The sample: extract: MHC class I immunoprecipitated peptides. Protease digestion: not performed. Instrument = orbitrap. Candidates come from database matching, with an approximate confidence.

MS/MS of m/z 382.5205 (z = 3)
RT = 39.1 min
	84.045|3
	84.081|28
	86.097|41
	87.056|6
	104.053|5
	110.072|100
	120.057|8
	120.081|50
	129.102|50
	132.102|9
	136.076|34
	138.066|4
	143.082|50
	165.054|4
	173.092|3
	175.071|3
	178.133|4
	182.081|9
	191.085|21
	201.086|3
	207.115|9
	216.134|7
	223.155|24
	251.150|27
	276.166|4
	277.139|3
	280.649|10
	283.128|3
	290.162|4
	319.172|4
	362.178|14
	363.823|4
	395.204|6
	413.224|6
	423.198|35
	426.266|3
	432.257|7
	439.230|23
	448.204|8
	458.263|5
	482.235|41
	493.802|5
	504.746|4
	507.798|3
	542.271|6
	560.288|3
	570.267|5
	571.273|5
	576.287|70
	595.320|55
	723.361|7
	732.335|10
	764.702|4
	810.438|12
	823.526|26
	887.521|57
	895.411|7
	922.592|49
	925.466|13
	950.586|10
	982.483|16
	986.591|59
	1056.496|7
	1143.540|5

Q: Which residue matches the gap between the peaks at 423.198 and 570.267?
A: They sit 147.069 apart, and that matches phenylalanine (F) (residue mass 147.068).

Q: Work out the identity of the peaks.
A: 110.072 H immonium; 576.287 y(4)+; 120.081 F immonium; 86.097 L/I immonium; 423.198 b(4)+; 136.076 Y immonium; 251.150 b(2)+; 223.155 a(2)+; 439.230 y(3)+; 362.178 y(5)++; 182.081 y(1)+; 448.204 y(7)++; 895.411 y(7)+; 723.361 y(5)+; 395.204 a(4)+; 542.271 a(5)+; 570.267 b(5)+; 290.162 b(3)-H2O+; 504.746 y(8)++; 283.128 y(2)+

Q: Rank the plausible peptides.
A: HLGDFHRTY
Match probability: 0.99

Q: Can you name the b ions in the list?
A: b2, b4 and b5.

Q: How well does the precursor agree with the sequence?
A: The deviation from the calculated m/z of 382.5211 is -1.5 ppm.

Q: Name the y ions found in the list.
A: y1, y2, y3, y4, y5, y7 and y8.

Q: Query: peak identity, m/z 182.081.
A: The signal at m/z 182.081 is annotated y(1)+: the last residue (Y), charge 1+.